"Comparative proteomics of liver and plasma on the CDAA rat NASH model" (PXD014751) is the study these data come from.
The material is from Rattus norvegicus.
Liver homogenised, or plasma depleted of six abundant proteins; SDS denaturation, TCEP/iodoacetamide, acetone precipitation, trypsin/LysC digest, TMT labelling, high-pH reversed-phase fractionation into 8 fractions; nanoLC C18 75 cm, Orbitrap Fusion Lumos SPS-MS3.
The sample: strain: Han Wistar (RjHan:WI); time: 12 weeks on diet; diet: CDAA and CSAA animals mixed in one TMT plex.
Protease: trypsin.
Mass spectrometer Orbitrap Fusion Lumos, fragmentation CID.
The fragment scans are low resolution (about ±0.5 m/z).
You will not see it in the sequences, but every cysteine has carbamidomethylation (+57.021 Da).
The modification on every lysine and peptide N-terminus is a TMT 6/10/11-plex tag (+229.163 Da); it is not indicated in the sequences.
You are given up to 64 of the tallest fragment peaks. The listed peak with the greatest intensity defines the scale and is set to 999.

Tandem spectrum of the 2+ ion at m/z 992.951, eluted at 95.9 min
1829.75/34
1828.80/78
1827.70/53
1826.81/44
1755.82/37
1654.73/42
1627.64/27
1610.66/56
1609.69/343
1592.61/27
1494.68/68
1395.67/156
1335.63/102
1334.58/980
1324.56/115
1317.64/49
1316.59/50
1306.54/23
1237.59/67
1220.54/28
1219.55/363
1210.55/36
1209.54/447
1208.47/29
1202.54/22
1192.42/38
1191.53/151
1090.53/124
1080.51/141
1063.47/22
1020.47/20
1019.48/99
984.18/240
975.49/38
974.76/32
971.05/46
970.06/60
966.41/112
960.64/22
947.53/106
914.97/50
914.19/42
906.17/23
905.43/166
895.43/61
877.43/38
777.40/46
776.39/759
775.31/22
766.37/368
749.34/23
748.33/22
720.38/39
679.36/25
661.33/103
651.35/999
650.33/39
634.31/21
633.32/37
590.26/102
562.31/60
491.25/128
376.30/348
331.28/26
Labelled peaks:
ion	m/z
y1	376.30
y3	651.35
y4	766.37
y5	895.43
y6	966.41
y7	1080.51
y8	1209.54
y9	1324.56
y10	1395.67
y12	1654.73
b1	331.28
b3	590.26
b4	661.33
b5	776.39
b6	905.43
b7	1019.48
b8	1090.53
b9	1219.55
b10	1334.58
b12	1609.69
y4-NH3	749.34
y7-NH3	1063.47
b9-NH3	1202.54
b10-H2O	1316.59
b12-NH3	1592.61
a3	562.31
b2 or y2	491.25
y8-H2O or a9	1191.53
precursor-H2O 2+	984.18
b5 isotope	777.40
b7 isotope	1020.47
y8 isotope	1210.55
b9 isotope	1220.54
b10 isotope	1335.63
b12 isotope	1610.66
Best hit: TCVADENAEN(+0.98)CDK
ID confidence: 99%
Modifications: deamidation on N10
Molecular formula: C73[13C]8H131N19[15N]2O32S2
Explained intensity: 85%
Source protein: Albumin (Alb, P02770)
Position in protein: 76-88
Protein's organism: Rattus norvegicus
Stretches of unproven order: C2-V3, C11-D12